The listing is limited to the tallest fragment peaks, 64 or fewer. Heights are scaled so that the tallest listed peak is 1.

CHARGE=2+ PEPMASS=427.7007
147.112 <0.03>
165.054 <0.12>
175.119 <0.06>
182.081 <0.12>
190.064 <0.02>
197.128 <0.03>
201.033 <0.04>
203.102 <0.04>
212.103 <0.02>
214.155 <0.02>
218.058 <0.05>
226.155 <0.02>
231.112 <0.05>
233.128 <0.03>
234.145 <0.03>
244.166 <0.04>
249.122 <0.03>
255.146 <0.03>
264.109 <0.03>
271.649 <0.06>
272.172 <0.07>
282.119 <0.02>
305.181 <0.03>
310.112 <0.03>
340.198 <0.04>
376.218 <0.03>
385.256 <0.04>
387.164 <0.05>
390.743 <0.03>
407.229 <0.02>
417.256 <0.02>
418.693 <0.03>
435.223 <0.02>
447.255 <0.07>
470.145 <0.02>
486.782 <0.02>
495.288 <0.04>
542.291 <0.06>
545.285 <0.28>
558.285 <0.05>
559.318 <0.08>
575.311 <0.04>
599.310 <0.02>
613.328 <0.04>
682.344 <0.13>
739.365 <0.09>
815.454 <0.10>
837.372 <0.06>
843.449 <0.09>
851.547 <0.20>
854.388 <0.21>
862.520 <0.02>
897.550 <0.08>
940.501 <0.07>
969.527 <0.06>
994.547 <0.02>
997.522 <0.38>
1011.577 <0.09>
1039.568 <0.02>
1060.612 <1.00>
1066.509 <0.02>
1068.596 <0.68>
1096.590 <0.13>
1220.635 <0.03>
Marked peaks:
m/z 175.119: y1 +R
m/z 272.172: y2 +P
m/z 385.256: y3 +I
m/z 545.285: y4 +C[+57.0215]
m/z 682.344: y5 +H
m/z 739.365: y6 +G
m/z 310.112: b3 +N[+0.9840]GH
m/z 470.145: b4 +C[+57.0215]
m/z 255.146: y2-NH3
m/z 282.119: a3
m/z 418.693: prec-H2O++
m/z 854.388: prec
Sequences that fit:
* N[+0.9840]GHC[+57.0215]IPR - fairly confident
Mods: deamidation on N1 and carbamidomethylation on C4; Formula: C34H55N13O11S; Calculated monoisotopic mass: 853.3865 Da; Error: +0.4 ppm; Cleavages seen: 6 of 6; From protein: Basement membrane-specific heparan sulfate proteoglycan core protein (HSPG2, P98160); Position in protein: 294-300; Protein's organism: Homo sapiens; Measured neutral mass: 853.387 Da

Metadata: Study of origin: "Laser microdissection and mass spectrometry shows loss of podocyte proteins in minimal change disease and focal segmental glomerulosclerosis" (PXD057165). Sample origin: Homo sapiens. Sample conditions: material: kidney glomeruli (laser-microdissected, FFPE biopsy); clinical group: membranous nephropathy. The proteins were cleaved with trypsin. Data were collected on Q Exactive.